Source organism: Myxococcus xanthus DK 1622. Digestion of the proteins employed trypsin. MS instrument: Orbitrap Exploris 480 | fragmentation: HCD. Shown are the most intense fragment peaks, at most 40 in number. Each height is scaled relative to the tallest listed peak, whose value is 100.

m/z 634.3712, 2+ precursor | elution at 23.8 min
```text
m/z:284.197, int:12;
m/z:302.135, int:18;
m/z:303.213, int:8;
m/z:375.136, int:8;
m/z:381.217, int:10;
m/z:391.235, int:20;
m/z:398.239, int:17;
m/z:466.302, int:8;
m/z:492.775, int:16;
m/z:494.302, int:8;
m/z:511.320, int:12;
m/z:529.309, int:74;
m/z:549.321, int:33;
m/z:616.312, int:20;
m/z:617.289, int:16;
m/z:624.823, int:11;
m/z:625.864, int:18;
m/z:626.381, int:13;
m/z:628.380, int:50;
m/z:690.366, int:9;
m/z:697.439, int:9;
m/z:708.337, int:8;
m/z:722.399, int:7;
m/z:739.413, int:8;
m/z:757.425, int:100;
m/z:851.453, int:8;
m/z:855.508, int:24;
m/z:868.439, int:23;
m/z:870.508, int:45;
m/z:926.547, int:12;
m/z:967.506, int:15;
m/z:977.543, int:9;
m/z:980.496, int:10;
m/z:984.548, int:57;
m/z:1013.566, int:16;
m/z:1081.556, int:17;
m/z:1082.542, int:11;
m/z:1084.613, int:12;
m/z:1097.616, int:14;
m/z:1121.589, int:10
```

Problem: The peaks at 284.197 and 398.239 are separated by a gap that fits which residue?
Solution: A gap of 114.042 fits asparagine (N), residue mass 114.043.

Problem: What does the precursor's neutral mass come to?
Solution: The value is 1266.728 Da, the product of (m/z − 1.00728) and 2.

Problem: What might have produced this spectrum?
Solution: GLLNLEVPERK
Reliability: 99%
Alternative assignments: none close

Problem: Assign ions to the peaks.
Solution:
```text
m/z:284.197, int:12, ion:b3;
m/z:302.135, int:18, ion:unassigned;
m/z:303.213, int:8, ion:y2;
m/z:375.136, int:8, ion:unassigned;
m/z:381.217, int:10, ion:b4-NH3;
m/z:391.235, int:20, ion:unassigned;
m/z:398.239, int:17, ion:b4;
m/z:466.302, int:8, ion:unassigned;
m/z:492.775, int:16, ion:y8++;
m/z:494.302, int:8, ion:b5-NH3;
m/z:511.320, int:12, ion:b5;
m/z:529.309, int:74, ion:y4;
m/z:549.321, int:33, ion:y9++;
m/z:616.312, int:20, ion:unassigned;
m/z:617.289, int:16, ion:unassigned;
m/z:624.823, int:11, ion:unassigned;
m/z:625.864, int:18, ion:prec-NH3++;
m/z:626.381, int:13, ion:unassigned;
m/z:628.380, int:50, ion:y5;
m/z:690.366, int:9, ion:unassigned;
m/z:697.439, int:9, ion:unassigned;
m/z:708.337, int:8, ion:unassigned;
m/z:722.399, int:7, ion:b7-NH3;
m/z:739.413, int:8, ion:y6-H2O;
m/z:757.425, int:100, ion:y6;
m/z:851.453, int:8, ion:unassigned;
m/z:855.508, int:24, ion:unassigned;
m/z:868.439, int:23, ion:unassigned;
m/z:870.508, int:45, ion:y7;
m/z:926.547, int:12, ion:unassigned;
m/z:967.506, int:15, ion:y8-NH3;
m/z:977.543, int:9, ion:unassigned;
m/z:980.496, int:10, ion:unassigned;
m/z:984.548, int:57, ion:y8;
m/z:1013.566, int:16, ion:unassigned;
m/z:1081.556, int:17, ion:unassigned;
m/z:1082.542, int:11, ion:unassigned;
m/z:1084.613, int:12, ion:unassigned;
m/z:1097.616, int:14, ion:y9;
m/z:1121.589, int:10, ion:unassigned
```
Probably mixed in: ALASAGTAGALLPR [z=2] - 697.439 y7 | 855.508 y9 | 926.547 y10 | 1013.566 y11 | 1084.613 y12